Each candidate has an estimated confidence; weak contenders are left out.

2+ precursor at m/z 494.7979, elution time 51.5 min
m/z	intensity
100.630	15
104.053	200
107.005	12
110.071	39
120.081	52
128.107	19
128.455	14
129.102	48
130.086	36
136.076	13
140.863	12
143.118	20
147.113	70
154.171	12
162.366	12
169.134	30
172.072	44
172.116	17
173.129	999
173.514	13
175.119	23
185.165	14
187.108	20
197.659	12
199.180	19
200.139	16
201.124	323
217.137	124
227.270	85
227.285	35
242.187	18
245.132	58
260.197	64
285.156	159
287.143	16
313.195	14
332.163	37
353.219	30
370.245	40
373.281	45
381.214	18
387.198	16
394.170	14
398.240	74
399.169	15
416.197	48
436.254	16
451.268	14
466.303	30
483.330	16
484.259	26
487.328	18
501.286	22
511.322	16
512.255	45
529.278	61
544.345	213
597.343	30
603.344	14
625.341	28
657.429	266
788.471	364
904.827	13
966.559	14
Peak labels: 147.113 -> y1 | 260.197 -> y2 | 373.281 -> y3 | 487.328 -> y4 | 544.345 -> y5 | 657.429 -> y6 | 788.471 -> y7 | 201.124 -> b2 | 332.163 -> b3 | 129.102 -> y1-H2O | 130.086 -> y1-NH3 | 242.187 -> y2-H2O | 484.259 -> b5-H2O | 173.129 -> a2 | 172.072 -> int. GN | 217.137 -> int. LM-CO | 245.132 -> int. LM | 285.156 -> int. LGN | 398.240 -> int. LGNL | 416.197 -> int. MLGN | 104.053 -> M immonium
Best match: SLMLGNLLK, probability 0.99
Molecular formula: C44H81N11O12S
Monoisotopic mass: 987.5787 Da
Matched intensity: 77%
Neutral mass: 987.581 Da

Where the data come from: The proteins had been digested by trypsin. Acquired with HCD fragmentation.